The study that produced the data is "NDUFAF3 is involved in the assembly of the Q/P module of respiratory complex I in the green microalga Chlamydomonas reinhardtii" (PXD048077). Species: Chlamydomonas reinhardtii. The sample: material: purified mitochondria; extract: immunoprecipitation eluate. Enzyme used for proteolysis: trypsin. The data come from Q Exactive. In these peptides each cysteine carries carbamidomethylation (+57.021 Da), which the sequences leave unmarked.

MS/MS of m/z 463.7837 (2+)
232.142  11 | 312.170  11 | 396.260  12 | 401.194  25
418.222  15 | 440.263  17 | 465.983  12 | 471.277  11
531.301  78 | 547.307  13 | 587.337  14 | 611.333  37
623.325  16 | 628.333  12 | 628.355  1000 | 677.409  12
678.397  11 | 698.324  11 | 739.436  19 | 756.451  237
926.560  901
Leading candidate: GIKPLWGR
Conf.: confident, 99%
Precursor error: +3.3 ppm
Backbone bonds with an ion: 5 of 7
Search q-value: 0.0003
Source protein: CR057 protein (CHLRE_03g172300v5, Q84X74)
Position in protein: 216-223
Organism: Chlamydomonas reinhardtii
Measured neutral mass: 925.553 Da
Assignments: y2 232.142 | b4 396.260 | y3-NH3 401.194 | y3 418.222 | y4 531.301 | y5-NH3 611.333 | y5 628.355 | b6-H2O 677.409 | b6-NH3 678.397 | y6-NH3 739.436 | y6 756.451 | parent 926.560